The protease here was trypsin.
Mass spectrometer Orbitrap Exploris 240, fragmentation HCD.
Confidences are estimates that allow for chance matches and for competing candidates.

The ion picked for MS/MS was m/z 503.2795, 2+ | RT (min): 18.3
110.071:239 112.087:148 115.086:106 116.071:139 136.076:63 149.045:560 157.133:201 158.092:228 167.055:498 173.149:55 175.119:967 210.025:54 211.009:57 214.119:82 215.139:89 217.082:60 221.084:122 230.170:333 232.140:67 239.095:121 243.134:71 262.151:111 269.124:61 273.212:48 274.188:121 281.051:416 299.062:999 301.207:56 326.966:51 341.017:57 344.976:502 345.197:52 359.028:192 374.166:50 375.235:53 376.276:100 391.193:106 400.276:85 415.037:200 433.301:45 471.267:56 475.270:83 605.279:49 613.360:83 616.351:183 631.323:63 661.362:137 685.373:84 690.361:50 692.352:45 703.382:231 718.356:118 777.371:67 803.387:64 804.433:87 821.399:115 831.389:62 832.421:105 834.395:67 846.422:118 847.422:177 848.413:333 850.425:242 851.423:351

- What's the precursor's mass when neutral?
  Result 1004.544 Da; calc: (m/z − 1.00728) × 2.

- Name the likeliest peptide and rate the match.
  [TMT6plex]-DTGAGSIR
Chance of being right: 90%

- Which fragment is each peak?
  y1 = 175.119, y3 = 375.235, y7 = 661.362, b1 = 345.197, b5 = 631.323, b6 = 718.356, y1-NH3 = 158.092, a3 = 475.270, a6 = 690.361, R-NH3 immonium = 112.087, cleaved tag = 230.170

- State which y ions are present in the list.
  y1, y3 and y7.

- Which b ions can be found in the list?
  b1, b5 and b6.